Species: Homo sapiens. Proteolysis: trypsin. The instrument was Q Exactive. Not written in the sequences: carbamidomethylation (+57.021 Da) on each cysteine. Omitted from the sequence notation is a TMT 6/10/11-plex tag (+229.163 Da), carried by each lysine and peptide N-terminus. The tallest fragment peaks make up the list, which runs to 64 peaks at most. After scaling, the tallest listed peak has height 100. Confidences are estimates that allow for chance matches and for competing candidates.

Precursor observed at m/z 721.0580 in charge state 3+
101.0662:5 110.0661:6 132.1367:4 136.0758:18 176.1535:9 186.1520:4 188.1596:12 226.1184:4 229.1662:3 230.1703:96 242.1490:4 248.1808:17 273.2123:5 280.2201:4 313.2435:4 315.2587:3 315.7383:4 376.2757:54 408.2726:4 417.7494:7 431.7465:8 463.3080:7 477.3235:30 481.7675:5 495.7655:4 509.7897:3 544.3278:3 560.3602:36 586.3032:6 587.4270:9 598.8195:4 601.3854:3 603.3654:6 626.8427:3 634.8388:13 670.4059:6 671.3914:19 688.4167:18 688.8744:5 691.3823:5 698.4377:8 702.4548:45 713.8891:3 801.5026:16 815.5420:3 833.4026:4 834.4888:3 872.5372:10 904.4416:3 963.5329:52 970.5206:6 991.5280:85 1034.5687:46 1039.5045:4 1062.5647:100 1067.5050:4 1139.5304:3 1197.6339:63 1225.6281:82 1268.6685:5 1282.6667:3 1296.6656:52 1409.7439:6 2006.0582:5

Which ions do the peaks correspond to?
376.2757	y1
477.3235	y2
587.4270	b1
702.4548	b2
431.7465	b3^2
991.5280	b4
1062.5647	b5
1225.6281	b6
1296.6656	b7
1409.7439	b8
560.3602	y3-CH4SO
688.4167	y4-CH4SO
801.5026	y5-CH4SO
872.5372	y6-CH4SO
834.4888	a3
963.5329	a4
1034.5687	a5
1197.6339	a6
1268.6685	a7
242.1490	int. LQ
136.0758	Imm-Y
230.1703	tag ion

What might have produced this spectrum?
KDCEAYALQM(ox)TK (prob. 99%)

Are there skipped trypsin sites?
The peptide has 1, after K1.

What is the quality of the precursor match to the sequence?
-0.3 ppm, based on a calculated m/z of 721.0582.

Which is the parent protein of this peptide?
Exosome RNA helicase MTR4 (MTREX, P42285), residues 397 to 408.